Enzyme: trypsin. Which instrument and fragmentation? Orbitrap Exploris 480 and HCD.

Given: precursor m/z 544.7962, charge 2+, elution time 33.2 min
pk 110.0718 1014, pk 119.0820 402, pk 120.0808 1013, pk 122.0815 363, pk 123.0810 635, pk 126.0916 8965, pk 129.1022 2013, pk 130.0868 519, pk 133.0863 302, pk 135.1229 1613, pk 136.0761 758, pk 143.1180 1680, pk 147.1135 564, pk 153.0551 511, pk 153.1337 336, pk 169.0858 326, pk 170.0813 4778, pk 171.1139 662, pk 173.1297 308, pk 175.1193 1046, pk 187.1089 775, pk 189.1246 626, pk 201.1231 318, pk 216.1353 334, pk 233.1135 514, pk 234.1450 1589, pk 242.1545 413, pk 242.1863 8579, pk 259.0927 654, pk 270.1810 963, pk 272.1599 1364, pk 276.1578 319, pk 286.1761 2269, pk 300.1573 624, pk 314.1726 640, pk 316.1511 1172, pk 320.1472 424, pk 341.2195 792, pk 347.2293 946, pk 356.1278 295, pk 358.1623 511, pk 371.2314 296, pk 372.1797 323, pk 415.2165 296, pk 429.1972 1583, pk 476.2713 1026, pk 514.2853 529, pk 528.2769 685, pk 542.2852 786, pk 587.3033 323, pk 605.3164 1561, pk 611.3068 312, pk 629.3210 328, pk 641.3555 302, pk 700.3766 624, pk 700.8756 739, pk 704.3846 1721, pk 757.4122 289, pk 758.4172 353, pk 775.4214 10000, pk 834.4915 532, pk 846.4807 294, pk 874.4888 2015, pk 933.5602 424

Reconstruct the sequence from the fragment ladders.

Precursor m/z 544.7962 at 2+ works out to 1087.578 Da neutral mass.

The y ladder begins at 19.018 (water plus a proton) and is read from the C-terminus:
y1 147.1135: +128.0957 = K
y2 234.1450: +87.0315 = S
y3 347.2293: +113.0843 = L/I
y4 476.2713: +129.0420 = E
y5 605.3164: +129.0451 = E
y6 704.3846: +99.0682 = V
y7 775.4214: +71.0368 = A
y8 874.4888: +99.0674 = V
Interval from the last y ion to the full peptide (MH+): 214.10 = perhaps D + V (order unknown)

Result: {214.10}VAVEELSK, incomplete where a mass is shown. Leu and Ile weigh the same, so both are written L.

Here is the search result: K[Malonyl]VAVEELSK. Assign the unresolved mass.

Gap 214.10 -> K[Malonyl] (214.095)
Whole peptide: calculated 1087.576 Da, measured 1087.578.

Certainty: secure, 99%
Annotated peaks: y(1)-18 at 129.1022, y(1)-17 at 130.0868, y(1) at 147.1135, a(1) at 187.1089, y(2)-18 at 216.1353, y(2) at 234.1450, VAV internal at 270.1810, a(2) at 286.1761, AVE internal at 300.1573, b(2) at 314.1726, y(3) at 347.2293, VEE internal at 358.1623, EEL internal at 372.1797, AVEE internal at 429.1972, y(4) at 476.2713, y(5)-18 at 587.3033, y(5) at 605.3164, y(6) at 704.3846, y(7)-18 at 757.4122, y(7) at 775.4214, y(8) at 874.4888